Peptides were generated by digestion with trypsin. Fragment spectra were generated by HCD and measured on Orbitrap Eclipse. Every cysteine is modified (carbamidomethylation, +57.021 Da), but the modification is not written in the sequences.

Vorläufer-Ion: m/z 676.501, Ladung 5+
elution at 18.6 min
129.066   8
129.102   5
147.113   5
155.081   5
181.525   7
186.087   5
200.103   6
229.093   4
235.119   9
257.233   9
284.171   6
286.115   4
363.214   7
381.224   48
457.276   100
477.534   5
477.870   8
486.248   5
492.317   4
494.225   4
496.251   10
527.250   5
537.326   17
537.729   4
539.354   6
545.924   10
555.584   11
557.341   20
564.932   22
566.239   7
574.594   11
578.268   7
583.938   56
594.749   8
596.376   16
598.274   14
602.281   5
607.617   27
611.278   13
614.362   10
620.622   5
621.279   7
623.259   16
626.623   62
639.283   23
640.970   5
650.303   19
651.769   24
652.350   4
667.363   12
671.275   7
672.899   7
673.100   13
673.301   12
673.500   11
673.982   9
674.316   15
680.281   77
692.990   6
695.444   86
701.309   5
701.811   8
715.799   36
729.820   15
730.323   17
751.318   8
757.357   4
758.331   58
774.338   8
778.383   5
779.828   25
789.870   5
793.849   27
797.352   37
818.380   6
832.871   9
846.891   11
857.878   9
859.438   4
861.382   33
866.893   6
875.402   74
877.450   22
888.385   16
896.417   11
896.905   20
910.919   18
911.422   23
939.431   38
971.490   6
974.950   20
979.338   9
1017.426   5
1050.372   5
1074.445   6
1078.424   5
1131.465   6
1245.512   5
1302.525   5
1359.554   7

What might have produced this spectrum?
RLKTDNAGDQHGGGGGGGGGAGAAGGGGGGENYDDPHK, 99%

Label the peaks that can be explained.
internal AG	129.066
y_1-H2O	129.102
y_1	147.113
internal NA	186.087
internal AGA	200.103
internal GGGG	229.093
internal PH	235.119
y_2	284.171
y_3-H2O	363.214
y_3	381.224
y_15^3+	477.534
y_15^3+ isotope	477.870
b_9^2+	486.248
y_4	496.251
y_9^2+	537.729
b_18^3+	545.924
b_19^3+	564.932
y_10^2+	566.239
b_20^3+	583.938
y_11^2+	594.749
b_21^3+	607.617
y_5	611.278
b_5	614.362
y_12^2+	623.259
b_22^3+	626.623
b_23^3+	650.303
y_13^2+	651.769
y_14-H2O^2+	671.275
prec-H2O^5+	672.899
prec-NH3^5+	673.100
prec-NH3^5+ isotope	673.301
prec-NH3^5+ 2nd isotope	673.500
b_24^3+	673.982
b_24^3+ isotope	674.316
y_14^2+	680.281
b_25^3+	692.990
y_15^2+	715.799
y_16^2+	751.318
y_6	774.338
y_17^2+	779.828
b_17^2+	789.870
b_18^2+	818.380
b_19^2+	846.891
b_20-NH3^2+	866.893
b_20^2+	875.402
y_7	888.385
b_21^2+	910.919
b_21^2+ isotope	911.422
b_22^2+	939.431
b_9	971.490
b_23^2+	974.950
y_8	1017.426
y_9	1074.445
y_10	1131.465
y_12	1245.512
y_13	1302.525
y_14	1359.554

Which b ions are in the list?
b5, b9, b17, b18, b19, b20, b21, b22, b23, b24 and b25.

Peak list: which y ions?
y1, y2, y3, y4, y5, y6, y7, y8, y9, y10, y11, y12, y13, y14, y15, y16 and y17.